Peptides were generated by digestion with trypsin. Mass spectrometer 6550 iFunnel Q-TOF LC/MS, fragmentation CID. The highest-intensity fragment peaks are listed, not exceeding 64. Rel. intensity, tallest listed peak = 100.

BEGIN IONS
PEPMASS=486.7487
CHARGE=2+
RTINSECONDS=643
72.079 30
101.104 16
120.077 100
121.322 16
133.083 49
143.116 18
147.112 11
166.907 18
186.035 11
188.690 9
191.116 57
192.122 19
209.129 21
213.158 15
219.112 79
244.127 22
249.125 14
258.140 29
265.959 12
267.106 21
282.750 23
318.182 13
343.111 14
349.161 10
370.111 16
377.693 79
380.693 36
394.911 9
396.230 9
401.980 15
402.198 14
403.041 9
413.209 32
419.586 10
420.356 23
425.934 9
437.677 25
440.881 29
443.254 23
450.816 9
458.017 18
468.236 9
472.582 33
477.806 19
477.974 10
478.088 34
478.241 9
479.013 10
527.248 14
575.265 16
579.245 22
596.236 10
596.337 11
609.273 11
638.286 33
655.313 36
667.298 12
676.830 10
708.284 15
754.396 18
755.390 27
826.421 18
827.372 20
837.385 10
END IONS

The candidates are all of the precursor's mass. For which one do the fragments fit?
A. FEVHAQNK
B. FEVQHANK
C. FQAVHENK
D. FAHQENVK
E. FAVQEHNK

Select E (FAVQEHNK). Looking at matched b and y ions, we get 2 for A, 2 for B, 3 for C, 5 for D and 8 for E.

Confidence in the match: high, 95%
What each peak is: 147.11 -> y1 | 527.25 -> y4 | 655.31 -> y5 | 754.40 -> y6 | 377.69 -> y6²⁺ | 413.21 -> y7²⁺ | 219.11 -> b2 | 318.18 -> b3 | 244.13 -> y2-NH3 | 638.29 -> y5-NH3 | 191.12 -> a2 | 478.24 -> precursor-NH3²⁺ | 72.08 -> imm(V) | 192.12 -> a2+i